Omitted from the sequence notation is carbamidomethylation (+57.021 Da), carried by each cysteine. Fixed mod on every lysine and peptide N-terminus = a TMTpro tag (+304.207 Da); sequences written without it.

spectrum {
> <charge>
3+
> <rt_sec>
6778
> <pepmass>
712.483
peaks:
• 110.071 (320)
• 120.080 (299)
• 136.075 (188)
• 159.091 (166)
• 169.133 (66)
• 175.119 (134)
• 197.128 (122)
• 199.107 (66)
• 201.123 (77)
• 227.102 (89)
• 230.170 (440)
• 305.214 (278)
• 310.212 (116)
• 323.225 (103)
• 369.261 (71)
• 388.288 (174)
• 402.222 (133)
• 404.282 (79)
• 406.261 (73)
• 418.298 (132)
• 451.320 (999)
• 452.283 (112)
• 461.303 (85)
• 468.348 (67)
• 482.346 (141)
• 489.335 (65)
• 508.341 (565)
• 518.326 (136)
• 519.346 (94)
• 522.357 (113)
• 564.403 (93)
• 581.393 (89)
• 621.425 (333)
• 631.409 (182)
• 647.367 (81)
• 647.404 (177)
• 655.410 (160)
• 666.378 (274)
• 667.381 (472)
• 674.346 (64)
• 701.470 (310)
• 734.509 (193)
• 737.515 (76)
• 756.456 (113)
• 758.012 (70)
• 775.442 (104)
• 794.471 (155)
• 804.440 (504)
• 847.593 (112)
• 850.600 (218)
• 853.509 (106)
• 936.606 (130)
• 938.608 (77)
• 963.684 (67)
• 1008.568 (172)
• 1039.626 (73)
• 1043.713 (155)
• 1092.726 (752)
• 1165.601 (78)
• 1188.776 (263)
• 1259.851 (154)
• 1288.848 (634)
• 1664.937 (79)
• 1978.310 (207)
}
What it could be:
#1 KLLEPVLLLGK (0.99)
Calculated monoisotopic mass: 2134.4275 Da
Explained intensity: 43%
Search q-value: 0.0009
Measured neutral mass: 2134.427 Da
Cleavage: one end was not made by the enzyme
Fragment ions:
ion	m/z
y1	451.32
b4	1092.73
b6	1288.85
y2	508.34
y3	621.43
b7^2+	701.47
tag ion	305.21
b2	850.60
y4	734.51
y7	1043.71
b3^2+	482.35
int. PVL	310.21
y7^2+	522.36
y5	847.59
b1	737.52
b1^2+	369.26
b8^2+	758.01
b3	963.68

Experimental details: Derived from Mus musculus. The digestion used trypsin. Measured on Orbitrap Fusion Lumos.